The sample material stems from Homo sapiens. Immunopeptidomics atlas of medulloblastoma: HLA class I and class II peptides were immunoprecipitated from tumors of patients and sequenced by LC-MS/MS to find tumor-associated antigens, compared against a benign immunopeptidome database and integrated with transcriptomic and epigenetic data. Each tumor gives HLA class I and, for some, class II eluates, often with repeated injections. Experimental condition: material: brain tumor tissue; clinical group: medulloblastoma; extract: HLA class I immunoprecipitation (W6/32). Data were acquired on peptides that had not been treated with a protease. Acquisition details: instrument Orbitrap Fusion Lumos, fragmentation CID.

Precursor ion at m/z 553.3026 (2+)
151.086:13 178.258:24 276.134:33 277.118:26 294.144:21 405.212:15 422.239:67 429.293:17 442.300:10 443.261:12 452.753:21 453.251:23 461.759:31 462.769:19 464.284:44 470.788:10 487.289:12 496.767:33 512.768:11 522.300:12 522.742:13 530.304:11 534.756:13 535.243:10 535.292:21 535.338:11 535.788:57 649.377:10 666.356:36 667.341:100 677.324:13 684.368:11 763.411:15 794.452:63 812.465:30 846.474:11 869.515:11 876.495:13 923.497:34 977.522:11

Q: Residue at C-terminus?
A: F, phenylalanine.

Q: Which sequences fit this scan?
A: QTLNNIKQF
Match confidence: 99%

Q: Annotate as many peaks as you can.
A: y2-H2O (276.134), y2-NH3 (277.118), y2 (294.144), y3-NH3 (405.212), y3 (422.239), b8-H2O++ (461.759), b6-H2O (666.356), b6-NH3 (667.341), b6 (684.368), y6 (763.411), b7-H2O (794.452), b7 (812.465), y7 (876.495), b8-NH3 (923.497)